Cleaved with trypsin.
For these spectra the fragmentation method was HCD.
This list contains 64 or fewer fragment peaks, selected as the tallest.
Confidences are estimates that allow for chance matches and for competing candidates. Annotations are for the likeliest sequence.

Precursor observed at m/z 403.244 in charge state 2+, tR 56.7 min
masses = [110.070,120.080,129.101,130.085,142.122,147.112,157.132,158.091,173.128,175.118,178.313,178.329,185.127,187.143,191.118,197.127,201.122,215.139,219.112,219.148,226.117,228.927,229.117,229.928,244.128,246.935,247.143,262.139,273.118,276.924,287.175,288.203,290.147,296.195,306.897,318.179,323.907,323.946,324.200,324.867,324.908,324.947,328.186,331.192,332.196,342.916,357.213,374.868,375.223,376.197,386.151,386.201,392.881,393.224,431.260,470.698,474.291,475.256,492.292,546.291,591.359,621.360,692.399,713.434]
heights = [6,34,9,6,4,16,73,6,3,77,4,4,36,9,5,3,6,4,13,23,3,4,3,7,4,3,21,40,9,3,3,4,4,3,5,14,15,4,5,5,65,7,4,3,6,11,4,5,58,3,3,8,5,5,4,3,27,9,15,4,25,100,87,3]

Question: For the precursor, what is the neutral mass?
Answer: 804.473 Da, calculated as (m/z − 1.00728) × 2.

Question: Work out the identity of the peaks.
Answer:
147.112  y1 +K
262.139  y2 +D
375.223  y3 +L
474.291  y4 +V
621.360  y5 +F
692.399  y6 +A
185.127  b2 +LA
332.196  b3 +F
431.260  b4 +V
129.101  y1-H2O
130.085  y1-NH3
244.128  y2-H2O
357.213  y3-H2O
157.132  a2
191.118  int AF-CO
201.122  int LD-CO
219.112  int AF
219.148  int FV-CO
229.117  int LD
247.143  int FV
318.179  int AFV
328.186  int VLD
475.256  int FVLD
120.080  imm. F

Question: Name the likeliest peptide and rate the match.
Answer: LAFVLDK (confidence 0.99)